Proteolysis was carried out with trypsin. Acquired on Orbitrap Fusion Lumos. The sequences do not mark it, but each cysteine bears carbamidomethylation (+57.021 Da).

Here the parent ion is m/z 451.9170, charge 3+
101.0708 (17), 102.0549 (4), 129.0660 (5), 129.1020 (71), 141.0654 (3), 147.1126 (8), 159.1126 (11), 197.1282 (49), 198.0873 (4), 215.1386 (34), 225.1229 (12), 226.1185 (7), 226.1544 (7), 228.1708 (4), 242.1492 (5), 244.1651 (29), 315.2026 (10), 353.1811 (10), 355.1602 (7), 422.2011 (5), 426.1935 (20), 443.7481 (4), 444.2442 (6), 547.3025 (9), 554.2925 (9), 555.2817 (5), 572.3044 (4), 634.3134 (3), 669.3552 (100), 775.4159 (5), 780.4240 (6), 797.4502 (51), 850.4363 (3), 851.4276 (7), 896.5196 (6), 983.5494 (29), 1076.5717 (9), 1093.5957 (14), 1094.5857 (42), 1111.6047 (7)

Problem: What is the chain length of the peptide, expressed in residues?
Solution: Residues: 12.

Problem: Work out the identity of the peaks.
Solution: 147.1126 y1 | 244.1651 y2 | 315.2026 y3 | 444.2442 y4 | 572.3044 y5 | 669.3552 y6 | 797.4502 y7 | 896.5196 y8 | 983.5494 y9 | 1111.6047 y10 | 129.1020 y1-H2O | 226.1544 y2-H2O | 554.2925 y5-H2O | 555.2817 y5-NH3 | 780.4240 y7-NH3 | 1093.5957 y10-H2O | 1094.5857 y10-NH3 | 547.3025 y10-H2O^2 | 225.1229 b2-H2O | 353.1811 b3-H2O | 102.0549 a1 | 215.1386 a2 | 226.1185 PQ internal | 228.1708 VK internal | 242.1492 LQ internal | 355.1602 PQE internal | 101.0708 immonium Q

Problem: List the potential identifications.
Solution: ELQSVKPQEAPK - confident, 99%

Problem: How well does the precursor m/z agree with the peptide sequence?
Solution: Calculated m/z: 451.9173; error: -0.6 ppm.

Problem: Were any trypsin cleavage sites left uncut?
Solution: No site was missed.

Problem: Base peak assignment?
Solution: The peak at m/z 669.3552 is y6: the last 6 residues (PQEAPK), charge 1+.